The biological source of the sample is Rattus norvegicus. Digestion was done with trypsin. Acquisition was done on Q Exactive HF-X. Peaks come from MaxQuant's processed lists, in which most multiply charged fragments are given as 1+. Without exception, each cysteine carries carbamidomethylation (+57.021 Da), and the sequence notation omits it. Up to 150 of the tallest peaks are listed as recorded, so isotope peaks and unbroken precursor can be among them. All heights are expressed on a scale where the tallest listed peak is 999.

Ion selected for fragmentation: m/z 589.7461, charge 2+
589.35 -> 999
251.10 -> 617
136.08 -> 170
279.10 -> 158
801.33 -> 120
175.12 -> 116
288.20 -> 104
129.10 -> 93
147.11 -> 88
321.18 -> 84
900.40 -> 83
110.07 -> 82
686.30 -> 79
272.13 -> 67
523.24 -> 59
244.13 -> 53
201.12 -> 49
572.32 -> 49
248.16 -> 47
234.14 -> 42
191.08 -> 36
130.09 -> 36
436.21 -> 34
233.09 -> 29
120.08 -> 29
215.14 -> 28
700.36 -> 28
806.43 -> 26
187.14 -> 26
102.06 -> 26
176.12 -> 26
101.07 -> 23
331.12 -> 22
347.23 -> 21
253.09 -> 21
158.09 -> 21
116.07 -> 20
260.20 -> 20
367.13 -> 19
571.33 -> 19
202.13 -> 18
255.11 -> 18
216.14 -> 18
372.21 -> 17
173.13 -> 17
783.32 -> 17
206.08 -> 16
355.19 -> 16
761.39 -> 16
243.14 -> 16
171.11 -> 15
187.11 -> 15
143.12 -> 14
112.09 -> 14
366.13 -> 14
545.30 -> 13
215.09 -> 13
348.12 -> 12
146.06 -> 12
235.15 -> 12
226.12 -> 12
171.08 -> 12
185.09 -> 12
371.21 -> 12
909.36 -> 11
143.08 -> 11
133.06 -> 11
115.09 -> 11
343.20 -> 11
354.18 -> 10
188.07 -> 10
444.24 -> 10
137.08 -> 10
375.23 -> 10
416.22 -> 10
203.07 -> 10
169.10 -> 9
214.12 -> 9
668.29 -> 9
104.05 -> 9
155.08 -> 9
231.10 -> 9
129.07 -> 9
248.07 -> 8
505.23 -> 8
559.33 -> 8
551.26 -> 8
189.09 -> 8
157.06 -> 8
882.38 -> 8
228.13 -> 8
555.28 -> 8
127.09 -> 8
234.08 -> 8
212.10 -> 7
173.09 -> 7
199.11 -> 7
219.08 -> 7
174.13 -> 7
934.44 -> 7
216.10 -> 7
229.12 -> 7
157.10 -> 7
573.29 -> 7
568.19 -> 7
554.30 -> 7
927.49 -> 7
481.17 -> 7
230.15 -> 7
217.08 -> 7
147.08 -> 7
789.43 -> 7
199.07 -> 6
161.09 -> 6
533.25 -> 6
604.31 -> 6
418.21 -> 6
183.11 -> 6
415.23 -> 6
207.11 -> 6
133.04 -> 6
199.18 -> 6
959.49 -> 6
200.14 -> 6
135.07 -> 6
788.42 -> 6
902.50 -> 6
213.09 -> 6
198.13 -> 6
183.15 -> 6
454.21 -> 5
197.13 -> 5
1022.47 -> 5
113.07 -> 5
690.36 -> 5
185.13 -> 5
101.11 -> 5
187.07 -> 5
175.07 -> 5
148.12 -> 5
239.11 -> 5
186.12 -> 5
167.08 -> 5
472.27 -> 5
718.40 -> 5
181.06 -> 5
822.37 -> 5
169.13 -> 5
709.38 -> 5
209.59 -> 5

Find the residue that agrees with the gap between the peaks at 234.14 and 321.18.
Between the peaks lies a gap of 87.04, matching serine (S), for which the residue mass is 87.03.

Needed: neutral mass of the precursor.
1177.478 Da, obtained as 2 × (m/z − 1.00728).

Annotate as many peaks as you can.
147.11 (y1 +K) | 234.14 (y2 +S) | 321.18 (y3 +S) | 436.21 (y4 +D) | 523.24 (y5 +S) | 686.30 (y6 +Y) | 801.33 (y7 +D) | 900.40 (y8 +V) | 279.10 (b2 +DY) | 129.10 (y1-H2O) | 130.09 (y1-NH3) | 216.14 (y2-H2O) | 505.23 (y5-H2O) | 668.29 (y6-H2O) | 882.38 (y8-H2O) | 251.10 (a2) | 147.08 (internal SS-CO) | 175.07 (internal SS) | 203.07 (internal SD) | 101.11 (immonium K) | 136.08 (immonium Y) | 137.08 (immonium Y M+1) | 148.12 (y1 M+1) | 235.15 (y2 M+1)

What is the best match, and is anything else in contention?
DYVDYSDSSK 99%

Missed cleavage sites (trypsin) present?
No.